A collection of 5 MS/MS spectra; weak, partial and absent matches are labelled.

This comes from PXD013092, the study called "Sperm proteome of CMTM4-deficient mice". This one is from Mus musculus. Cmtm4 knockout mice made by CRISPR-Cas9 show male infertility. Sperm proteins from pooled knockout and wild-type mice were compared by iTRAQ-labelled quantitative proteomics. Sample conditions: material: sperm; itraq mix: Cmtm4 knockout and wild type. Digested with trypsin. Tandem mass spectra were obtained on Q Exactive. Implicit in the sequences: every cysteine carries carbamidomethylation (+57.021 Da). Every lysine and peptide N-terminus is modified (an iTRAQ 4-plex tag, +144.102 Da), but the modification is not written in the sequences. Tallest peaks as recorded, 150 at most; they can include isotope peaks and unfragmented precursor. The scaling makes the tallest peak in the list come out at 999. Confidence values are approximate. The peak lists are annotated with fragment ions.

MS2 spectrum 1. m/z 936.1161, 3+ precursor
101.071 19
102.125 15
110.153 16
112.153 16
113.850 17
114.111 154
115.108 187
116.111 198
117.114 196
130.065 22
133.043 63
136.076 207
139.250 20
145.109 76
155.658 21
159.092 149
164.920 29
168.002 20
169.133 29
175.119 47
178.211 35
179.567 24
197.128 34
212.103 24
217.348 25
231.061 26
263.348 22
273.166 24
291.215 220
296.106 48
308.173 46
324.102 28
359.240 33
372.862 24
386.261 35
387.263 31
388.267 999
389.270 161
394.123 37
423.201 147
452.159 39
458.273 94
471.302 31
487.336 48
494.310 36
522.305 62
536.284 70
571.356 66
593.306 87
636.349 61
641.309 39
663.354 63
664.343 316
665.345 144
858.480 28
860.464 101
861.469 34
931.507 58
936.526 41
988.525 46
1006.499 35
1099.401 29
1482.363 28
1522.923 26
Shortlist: unassigned

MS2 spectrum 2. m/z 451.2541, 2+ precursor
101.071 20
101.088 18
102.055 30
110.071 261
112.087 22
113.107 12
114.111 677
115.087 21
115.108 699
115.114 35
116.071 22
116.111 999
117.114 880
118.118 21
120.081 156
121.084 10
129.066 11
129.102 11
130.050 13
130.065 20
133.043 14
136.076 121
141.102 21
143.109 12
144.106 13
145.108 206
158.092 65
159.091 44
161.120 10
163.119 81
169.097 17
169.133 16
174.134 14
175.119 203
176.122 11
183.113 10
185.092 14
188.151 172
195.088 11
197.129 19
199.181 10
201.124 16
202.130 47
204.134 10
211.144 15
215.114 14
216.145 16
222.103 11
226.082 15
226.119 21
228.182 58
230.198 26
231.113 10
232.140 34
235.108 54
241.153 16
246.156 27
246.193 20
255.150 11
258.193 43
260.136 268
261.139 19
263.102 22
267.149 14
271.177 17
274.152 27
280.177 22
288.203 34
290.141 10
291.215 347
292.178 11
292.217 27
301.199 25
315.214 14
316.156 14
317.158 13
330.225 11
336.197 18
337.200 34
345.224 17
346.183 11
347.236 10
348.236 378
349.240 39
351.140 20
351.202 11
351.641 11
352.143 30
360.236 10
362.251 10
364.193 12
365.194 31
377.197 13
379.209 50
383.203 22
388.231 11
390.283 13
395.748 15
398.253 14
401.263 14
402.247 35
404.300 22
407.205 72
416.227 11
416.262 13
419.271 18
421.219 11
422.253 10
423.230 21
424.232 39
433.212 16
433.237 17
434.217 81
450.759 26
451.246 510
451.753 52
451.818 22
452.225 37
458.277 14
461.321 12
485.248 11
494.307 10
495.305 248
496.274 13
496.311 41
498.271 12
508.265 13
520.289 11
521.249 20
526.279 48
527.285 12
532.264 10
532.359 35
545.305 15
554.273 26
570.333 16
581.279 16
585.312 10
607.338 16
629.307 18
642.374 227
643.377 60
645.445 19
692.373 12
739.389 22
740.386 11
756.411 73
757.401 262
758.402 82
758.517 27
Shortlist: none found

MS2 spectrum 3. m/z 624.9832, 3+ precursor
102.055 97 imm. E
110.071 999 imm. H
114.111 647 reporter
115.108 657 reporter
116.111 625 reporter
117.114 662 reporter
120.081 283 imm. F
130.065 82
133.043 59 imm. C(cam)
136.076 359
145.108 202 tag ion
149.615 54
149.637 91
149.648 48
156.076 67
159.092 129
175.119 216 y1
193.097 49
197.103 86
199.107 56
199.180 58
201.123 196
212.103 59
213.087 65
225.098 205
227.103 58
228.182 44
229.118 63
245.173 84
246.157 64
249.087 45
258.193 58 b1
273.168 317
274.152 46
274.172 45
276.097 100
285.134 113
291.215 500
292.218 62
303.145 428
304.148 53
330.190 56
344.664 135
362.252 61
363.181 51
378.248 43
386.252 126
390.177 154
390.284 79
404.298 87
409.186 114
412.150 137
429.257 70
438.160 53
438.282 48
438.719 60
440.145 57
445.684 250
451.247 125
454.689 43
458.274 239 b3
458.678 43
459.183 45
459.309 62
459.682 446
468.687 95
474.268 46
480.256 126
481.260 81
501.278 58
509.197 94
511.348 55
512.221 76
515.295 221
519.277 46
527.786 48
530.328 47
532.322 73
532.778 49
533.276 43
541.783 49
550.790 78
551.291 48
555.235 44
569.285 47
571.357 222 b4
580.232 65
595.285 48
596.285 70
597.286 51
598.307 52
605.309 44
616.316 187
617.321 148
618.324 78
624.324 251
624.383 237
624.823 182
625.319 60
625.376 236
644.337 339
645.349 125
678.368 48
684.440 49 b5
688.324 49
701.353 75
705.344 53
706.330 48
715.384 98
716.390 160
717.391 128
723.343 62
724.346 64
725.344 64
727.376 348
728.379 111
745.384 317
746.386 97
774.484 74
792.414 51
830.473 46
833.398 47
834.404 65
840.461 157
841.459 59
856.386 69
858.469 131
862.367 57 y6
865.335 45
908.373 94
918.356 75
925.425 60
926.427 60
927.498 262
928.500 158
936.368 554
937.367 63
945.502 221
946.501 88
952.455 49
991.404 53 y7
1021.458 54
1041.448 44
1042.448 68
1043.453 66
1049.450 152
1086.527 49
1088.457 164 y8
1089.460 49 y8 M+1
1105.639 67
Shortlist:
1. LAELLTPEECNHFR [favoured, 80%]
2. other [outside chance, 20%]

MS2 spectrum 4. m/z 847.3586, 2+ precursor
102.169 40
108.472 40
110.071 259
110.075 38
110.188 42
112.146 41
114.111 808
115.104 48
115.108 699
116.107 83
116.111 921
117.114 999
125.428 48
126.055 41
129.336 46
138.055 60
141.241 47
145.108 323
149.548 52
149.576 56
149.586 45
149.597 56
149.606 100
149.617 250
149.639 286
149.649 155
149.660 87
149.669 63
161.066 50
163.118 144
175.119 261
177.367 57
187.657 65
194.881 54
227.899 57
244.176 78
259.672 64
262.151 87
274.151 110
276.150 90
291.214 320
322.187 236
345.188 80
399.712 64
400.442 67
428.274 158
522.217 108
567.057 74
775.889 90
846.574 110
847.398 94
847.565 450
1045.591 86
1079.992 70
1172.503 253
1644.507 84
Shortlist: unknown

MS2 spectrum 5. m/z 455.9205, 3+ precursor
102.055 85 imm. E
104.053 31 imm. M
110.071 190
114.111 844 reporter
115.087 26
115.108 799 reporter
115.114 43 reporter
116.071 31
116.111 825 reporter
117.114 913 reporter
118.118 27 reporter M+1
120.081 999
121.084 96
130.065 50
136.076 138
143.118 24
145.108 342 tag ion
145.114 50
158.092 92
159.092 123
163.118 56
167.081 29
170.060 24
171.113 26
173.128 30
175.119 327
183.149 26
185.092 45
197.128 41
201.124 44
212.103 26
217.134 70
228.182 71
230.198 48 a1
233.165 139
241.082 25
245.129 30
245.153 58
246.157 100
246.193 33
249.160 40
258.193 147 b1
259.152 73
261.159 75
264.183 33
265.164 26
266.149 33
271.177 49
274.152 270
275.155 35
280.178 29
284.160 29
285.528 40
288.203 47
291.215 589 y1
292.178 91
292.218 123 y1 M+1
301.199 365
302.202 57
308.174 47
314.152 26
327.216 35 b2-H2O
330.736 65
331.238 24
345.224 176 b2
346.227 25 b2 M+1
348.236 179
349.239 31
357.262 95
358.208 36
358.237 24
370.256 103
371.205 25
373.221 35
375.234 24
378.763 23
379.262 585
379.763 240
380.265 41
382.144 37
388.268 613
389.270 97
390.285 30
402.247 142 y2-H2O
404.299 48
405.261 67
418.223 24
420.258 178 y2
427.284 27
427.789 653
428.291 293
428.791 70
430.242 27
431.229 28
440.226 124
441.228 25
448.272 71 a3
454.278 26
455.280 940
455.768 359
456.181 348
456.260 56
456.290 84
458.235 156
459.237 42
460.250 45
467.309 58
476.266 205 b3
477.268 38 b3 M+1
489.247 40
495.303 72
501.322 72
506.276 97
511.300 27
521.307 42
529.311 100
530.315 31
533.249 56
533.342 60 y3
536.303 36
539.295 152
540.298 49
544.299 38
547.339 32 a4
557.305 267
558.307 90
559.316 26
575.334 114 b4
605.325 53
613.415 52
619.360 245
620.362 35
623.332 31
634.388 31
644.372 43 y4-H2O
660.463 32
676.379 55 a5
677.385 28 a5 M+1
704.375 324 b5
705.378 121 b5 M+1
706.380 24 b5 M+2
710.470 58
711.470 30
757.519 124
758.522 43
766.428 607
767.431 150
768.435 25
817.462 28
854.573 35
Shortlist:
1. ISMVEELEK [probable, 95%]